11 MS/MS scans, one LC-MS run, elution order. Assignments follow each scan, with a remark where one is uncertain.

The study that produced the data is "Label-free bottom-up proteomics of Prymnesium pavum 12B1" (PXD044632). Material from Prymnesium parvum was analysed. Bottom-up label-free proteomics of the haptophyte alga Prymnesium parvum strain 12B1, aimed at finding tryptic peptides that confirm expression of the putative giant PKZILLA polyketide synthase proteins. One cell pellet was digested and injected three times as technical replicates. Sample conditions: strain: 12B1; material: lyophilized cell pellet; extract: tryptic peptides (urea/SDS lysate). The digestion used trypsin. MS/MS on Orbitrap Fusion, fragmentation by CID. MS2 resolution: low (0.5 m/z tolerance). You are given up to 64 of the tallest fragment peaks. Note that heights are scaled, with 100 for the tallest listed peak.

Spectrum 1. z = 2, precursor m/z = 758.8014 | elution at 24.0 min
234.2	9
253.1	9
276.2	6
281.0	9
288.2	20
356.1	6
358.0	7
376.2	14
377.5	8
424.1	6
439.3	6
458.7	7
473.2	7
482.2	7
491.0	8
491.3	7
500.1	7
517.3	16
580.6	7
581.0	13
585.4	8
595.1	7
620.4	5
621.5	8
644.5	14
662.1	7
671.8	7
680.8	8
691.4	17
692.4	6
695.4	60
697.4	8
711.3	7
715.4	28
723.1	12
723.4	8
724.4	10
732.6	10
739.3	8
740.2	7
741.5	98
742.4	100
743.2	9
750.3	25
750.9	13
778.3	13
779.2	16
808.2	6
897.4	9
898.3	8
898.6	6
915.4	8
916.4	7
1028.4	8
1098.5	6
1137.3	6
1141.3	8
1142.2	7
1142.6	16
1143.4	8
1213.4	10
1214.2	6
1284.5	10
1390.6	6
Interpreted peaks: 234.2 y2, 376.2 y4, 491.3 y5, 620.4 y6, 691.4 y7, 778.3 y8, 915.4 y9, 358.0 b3, 739.3 b6, 897.4 b8, 288.2 y3-17, 473.2 y5-18, 1142.6 y11-17, 711.3 a6, 692.4 y7+i
Peptide call: (fo)-EAEEDHSAEDAASK, 85%
Modified residues: formylation on the N-terminus
Chemical formula: C59H89N17O30
Cleavages seen: 8 of 13
Order not shown by the fragments: E1-E3, E4-D5, S13-K14

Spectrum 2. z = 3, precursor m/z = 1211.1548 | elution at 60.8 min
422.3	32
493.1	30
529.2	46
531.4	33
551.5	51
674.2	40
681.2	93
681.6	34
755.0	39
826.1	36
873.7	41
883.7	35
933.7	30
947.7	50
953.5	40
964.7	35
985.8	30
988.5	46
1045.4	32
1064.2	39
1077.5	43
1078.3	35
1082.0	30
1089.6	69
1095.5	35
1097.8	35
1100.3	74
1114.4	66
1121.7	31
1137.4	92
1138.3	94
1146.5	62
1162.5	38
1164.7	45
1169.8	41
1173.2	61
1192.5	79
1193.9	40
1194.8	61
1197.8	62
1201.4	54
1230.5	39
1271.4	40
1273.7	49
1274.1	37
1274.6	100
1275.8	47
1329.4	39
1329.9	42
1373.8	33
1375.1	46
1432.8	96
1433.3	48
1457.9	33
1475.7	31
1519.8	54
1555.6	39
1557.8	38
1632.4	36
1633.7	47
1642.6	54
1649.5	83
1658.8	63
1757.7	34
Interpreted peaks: 422.3 y3, 681.2 y5, 1114.4 y9, 1274.1 y22^2, 1373.8 y24^2, 1173.2 y31^3, 1642.6 b15, 1757.7 b16, 1100.3 b20^2, 1475.7 b27^2, 1555.6 b28^2, 933.7 y25-18^3
Peptide call: ISLNEQEAAKPTC(cam)EADC(cam)SGHGTC(cam)FNGDC(cam)VC(cam)DK via the M+1 peak, 90%
Modified residues: carbamidomethylation on C13, carbamidomethylation on C17, carbamidomethylation on C23, carbamidomethylation on C28 and carbamidomethylation on C30
Chemical formula: C143H224N44O57S5
Cleavages seen: 10 of 31
Order not shown by the fragments: S2-A8, A9-K10, P11-A15, C17-H20, G21-C23, F24-D27, C30-K32

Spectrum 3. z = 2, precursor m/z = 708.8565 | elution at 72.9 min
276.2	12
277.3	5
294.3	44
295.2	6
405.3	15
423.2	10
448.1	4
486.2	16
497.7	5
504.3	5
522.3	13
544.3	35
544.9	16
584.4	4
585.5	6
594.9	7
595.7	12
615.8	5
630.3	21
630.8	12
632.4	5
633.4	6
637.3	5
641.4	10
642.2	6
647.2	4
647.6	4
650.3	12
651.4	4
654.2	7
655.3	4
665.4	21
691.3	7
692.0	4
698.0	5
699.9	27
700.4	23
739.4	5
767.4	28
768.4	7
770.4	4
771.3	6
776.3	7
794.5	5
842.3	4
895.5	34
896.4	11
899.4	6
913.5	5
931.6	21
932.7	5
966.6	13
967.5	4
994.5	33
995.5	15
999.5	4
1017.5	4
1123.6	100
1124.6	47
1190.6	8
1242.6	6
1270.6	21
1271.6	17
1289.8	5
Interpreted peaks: 294.3 y2, 423.2 y3, 522.3 y4, 650.3 y5, 931.6 y8, 544.3 y9^2, 630.3 y11^2, 486.2 b4, 654.2 b6, 767.4 b7, 895.5 b8, 994.5 b9, 1123.6 b10, 1270.6 b11, 276.2 y2-18, 405.3 y3-18, 504.3 y4-18, 632.4 y5-18, 633.4 y5-17, 913.5 y8-18, 637.3 b6-17, 739.4 a7, 699.9 precursor-18^2, 651.4 y5+i, 655.3 b6+i, 768.4 b7+i, 896.4 b8+i, 932.7 y8+i, 995.5 b9+i, 1124.6 b10+i, 1271.6 b11+i
Peptide call: (fo)-EGDRPAIQVEFK, 90%
Modified residues: formylation on the N-terminus
Chemical formula: C62H97N17O21
Cleavages seen: 9 of 11
Order not shown by the fragments: G2-D3, P5-A6

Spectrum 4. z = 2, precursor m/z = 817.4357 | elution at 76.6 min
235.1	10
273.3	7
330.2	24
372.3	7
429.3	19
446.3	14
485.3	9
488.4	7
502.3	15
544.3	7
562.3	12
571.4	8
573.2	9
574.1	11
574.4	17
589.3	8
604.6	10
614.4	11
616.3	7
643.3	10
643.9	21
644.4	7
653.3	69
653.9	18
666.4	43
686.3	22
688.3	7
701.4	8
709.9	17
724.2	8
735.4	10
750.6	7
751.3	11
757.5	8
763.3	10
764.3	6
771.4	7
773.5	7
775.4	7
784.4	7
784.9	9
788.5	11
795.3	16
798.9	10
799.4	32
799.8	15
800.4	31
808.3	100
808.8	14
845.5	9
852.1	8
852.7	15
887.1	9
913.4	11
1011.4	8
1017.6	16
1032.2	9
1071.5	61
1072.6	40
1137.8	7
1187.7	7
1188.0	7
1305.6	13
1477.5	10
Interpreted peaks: 446.3 y4, 788.5 y7, 1071.5 y10, 1305.6 y12, 653.3 y12^2, 709.9 y13^2, 562.3 b5, 845.5 b8, 1187.7 b11, 429.3 y4-17, 771.4 y7-17, 808.3 precursor-18^2
Peptide call: LTIPHPADNLDTGIR via the M+1 peak, 99%
Modified residues: none
Chemical formula: C71H117N21O23
Cleavages seen: 5 of 14
Order not shown by the fragments: L1-T2, P4-H5, P6-D8, N9-D11, T12-R15

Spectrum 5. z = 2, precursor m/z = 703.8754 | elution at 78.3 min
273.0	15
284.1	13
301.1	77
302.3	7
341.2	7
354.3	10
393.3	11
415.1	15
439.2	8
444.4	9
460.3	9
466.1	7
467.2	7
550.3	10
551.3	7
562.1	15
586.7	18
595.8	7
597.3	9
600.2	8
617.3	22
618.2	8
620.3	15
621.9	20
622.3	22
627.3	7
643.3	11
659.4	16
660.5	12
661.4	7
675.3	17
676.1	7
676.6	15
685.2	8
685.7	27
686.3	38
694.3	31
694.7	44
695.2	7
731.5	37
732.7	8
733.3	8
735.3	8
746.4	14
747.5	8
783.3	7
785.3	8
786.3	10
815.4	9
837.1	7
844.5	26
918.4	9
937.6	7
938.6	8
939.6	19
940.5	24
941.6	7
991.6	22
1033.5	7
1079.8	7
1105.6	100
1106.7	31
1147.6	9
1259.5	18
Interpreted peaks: 444.4 y4, 731.5 y7, 844.5 y8, 991.6 y9, 1105.6 y10, 301.1 b2, 415.1 b3, 562.1 b4, 675.3 b5, 746.4 b6, 1033.5 b9, 1259.5 b11, 815.4 b7-18, 694.7 precursor-18^2, 676.1 b5+i, 732.7 y7+i, 747.5 b6+i, 1106.7 y10+i
Peptide call: YHNFLASEALIK via the M+1 peak, 99%
Modified residues: none
Chemical formula: C66H100N16O18
Cleavages seen: 8 of 11
Order not shown by the fragments: Y1-H2, S7-E8

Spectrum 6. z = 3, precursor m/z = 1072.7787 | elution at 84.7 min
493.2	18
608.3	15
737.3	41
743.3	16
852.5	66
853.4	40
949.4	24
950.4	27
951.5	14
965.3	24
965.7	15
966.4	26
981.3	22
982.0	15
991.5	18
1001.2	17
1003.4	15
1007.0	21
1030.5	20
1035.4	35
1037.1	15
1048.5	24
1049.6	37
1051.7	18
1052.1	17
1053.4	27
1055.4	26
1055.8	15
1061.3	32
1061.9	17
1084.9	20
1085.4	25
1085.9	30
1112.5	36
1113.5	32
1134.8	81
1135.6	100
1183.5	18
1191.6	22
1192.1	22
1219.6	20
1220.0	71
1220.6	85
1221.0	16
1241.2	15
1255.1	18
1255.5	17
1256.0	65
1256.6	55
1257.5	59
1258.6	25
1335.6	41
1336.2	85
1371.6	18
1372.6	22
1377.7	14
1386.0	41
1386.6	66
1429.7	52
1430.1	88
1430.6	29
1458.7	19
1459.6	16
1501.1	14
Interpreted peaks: nothing assigned
Peptide call: unidentified

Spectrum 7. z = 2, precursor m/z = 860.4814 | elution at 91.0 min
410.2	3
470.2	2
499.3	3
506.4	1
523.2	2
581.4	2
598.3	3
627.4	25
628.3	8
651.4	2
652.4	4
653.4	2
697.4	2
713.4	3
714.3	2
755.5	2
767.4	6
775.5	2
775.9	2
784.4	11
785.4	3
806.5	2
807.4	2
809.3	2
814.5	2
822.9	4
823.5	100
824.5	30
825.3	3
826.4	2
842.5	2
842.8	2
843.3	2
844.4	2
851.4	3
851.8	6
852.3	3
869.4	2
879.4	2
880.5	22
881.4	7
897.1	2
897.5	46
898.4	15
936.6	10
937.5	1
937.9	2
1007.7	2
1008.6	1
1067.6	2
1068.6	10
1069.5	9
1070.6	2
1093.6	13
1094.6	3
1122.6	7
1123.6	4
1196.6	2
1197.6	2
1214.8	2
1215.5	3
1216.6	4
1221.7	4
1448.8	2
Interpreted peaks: 627.4 y6, 823.5 y8, 936.6 y9, 1007.7 y10, 1122.6 y11, 1221.7 y12, 499.3 b5, 598.3 b6, 713.4 b7, 784.4 b8, 897.5 b9, 1093.6 b11, 581.4 b6-17, 767.4 b8-17, 880.5 b9-17, 628.3 y6+i, 714.3 b7+i, 785.4 b8+i, 824.5 y8+i, 881.4 b9-17+i, 898.4 b9+i, 937.5 y9+i, 1008.6 y10+i, 1094.6 b11+i, 1123.6 y11+i
Peptide call: AANLEVDAIPVPANVVK, 90%
Modified residues: none
Chemical formula: C77H130N20O24
Cleavages seen: 6 of 16
Order not shown by the fragments: A1-E5, P10-V11, P12-K17

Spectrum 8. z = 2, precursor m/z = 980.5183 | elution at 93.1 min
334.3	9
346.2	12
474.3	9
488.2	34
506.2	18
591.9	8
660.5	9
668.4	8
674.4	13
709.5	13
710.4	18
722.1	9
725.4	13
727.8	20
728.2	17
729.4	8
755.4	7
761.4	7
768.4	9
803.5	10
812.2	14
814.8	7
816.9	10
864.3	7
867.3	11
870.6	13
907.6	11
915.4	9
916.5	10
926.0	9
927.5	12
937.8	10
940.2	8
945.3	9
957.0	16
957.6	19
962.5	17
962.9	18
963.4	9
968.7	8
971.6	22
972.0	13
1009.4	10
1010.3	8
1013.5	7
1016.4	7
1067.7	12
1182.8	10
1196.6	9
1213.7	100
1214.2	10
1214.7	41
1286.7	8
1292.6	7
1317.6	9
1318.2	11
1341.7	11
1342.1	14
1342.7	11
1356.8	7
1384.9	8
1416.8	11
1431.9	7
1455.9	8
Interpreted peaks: 346.2 y3, 474.3 y5, 674.4 y7, 803.5 y8, 916.5 y9, 1213.7 y12, 728.2 y14^2, 334.3 b3, 506.2 b5, 1286.7 b12, 907.6 b18^2, 488.2 b5-18, 927.5 b9-18, 1356.8 b13-17, 971.6 precursor-18^2
Peptide call: (fo)-YAAGDIKPTVIESIGAAQK, 80%

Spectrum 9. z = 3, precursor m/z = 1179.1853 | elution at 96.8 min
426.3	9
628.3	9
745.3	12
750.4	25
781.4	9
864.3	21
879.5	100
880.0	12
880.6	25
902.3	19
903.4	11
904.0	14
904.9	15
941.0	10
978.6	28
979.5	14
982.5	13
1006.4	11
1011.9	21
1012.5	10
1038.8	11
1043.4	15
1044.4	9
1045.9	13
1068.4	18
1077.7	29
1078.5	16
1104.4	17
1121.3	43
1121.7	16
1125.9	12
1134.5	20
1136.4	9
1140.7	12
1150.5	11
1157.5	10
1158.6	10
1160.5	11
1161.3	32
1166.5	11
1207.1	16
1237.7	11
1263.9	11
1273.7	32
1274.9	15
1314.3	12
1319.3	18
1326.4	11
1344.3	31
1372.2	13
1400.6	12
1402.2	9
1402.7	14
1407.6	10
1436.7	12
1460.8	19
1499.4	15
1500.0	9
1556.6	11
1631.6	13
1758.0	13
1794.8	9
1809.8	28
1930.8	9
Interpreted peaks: 879.5 y8, 978.6 y9, 1077.7 y10, 1273.7 y12, 1402.7 y13, 1207.1 y23^2, 1263.9 y24^2, 1499.4 y29^2, 864.3 b7, 1121.3 b10, 1407.6 b14, 1158.6 y11-18, 1160.5 b11-18, 1150.5 a11 or y21^2, 979.5 y9+i, 1078.5 y10+i, 1274.9 y12+i
Peptide call: C(cam)SC(cam)EPTESGIGGTASC(cam)SM(ox)ENEPVVVGSFTVLQK via the M+2 peak, 85%
Modified residues: carbamidomethylation on C1, carbamidomethylation on C3, carbamidomethylation on C16 and oxidation on M18
Chemical formula: C144H233N39O56S4
Cleavages seen: 10 of 32
Order not shown by the fragments: C1-E4, P5-E7, S8-G9, G11-A14, S15-N20, P22-V23, G26-K33

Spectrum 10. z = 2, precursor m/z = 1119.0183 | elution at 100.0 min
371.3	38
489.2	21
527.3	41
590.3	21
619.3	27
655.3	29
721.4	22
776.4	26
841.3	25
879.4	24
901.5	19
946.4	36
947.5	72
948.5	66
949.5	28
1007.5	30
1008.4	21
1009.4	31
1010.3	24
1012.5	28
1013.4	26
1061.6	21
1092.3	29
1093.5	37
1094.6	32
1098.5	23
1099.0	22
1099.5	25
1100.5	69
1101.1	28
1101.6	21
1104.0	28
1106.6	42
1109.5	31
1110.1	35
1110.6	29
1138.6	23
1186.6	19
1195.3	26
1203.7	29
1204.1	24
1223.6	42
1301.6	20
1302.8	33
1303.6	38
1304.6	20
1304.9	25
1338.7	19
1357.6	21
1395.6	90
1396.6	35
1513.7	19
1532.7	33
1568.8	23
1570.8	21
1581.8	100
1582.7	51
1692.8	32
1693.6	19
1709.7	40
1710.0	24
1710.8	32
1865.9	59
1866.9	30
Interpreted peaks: 489.2 y5, 590.3 y6, 721.4 y7, 879.4 y9, 1007.5 y10, 1223.6 y12, 1338.7 y13, 1395.6 y14, 1581.8 y15, 1709.7 y16, 1865.9 y18, 371.3 b3, 527.3 b5, 655.3 b6, 841.3 b7, 1013.4 b9, 1100.5 b10, 1357.6 b12, 1109.5 precursor-18^2, 1008.4 y10+i, 1396.6 y14+i, 1582.7 y15+i, 1866.9 y18+i
Peptide call: C(cam)PIGVQWGDSEQSAMTALASK via the M+1 peak, 99%
Modified residues: carbamidomethylation on C1
Chemical formula: C94H150N26O33S2
Cleavages seen: 12 of 20
Order not shown by the fragments: C1-I3, G4-V5, S13-A14, A17-K21

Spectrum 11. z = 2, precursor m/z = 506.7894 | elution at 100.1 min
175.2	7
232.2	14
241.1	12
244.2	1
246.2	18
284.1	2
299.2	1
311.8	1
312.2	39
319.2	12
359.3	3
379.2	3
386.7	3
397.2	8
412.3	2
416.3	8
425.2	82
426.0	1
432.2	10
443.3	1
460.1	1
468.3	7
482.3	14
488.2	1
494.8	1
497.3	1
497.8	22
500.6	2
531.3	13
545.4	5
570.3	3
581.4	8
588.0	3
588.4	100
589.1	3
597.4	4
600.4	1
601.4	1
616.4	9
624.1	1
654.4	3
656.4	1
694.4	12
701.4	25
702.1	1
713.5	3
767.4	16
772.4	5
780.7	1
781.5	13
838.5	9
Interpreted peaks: 175.2 y1, 246.2 y2, 359.3 y3, 416.3 y4, 531.3 y5, 588.4 y6, 701.4 y7, 772.4 y8, 386.7 y8^2, 241.1 b2, 312.2 b3, 425.2 b4, 482.3 b5, 597.4 b6, 654.4 b7, 767.4 b8, 838.5 b9, 570.3 y6-18, 284.1 a3, 497.8 precursor-18^2
Peptide call: (fo)-VLAIGDGIAR, 90%
Modified residues: formylation on the N-terminus
Chemical formula: C44H77N13O14
Cleavages seen: 8 of 9
Order not shown by the fragments: V1-L2